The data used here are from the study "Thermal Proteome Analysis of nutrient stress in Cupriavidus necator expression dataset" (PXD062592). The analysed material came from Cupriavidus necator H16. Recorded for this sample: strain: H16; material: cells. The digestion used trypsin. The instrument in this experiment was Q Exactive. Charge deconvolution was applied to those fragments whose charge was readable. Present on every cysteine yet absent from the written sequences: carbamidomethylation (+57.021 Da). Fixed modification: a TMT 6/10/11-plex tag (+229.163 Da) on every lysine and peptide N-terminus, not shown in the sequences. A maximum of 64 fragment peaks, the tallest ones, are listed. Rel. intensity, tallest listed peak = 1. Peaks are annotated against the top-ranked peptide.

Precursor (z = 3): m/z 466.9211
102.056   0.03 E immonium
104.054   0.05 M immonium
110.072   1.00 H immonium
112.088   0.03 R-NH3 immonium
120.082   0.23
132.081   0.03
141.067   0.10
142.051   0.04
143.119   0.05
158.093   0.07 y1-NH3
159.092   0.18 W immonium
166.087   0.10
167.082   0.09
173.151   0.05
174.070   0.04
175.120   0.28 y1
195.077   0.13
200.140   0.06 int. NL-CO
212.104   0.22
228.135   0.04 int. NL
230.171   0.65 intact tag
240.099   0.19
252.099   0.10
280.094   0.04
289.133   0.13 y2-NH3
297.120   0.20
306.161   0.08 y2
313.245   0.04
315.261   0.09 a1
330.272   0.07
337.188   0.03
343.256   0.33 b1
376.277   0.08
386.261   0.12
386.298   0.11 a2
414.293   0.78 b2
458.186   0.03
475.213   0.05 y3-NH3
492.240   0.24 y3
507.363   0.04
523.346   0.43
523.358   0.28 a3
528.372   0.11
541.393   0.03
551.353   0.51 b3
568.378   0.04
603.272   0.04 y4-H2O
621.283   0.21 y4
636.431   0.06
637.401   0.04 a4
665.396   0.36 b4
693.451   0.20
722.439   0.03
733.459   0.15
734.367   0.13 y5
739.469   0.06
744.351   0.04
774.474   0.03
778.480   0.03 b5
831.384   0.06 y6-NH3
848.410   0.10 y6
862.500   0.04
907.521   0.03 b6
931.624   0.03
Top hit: LAHNLEWMR
ID confidence: confident
PTMs: only the fixed ones | Elemental formula: C60[13C]4H100N17[15N]O15S | Precursor error: -1.9 ppm | Matched intensity: 65% | Cleavages seen: 8 of 8 | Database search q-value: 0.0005 | Source protein: Amino acid aldolase or racemase (H16_B1211, Q0K1X3) | Residues: 54-62 | Organism: Cupriavidus necator | Observed mass: 1397.741 Da | Residues whose order the peaks leave open: none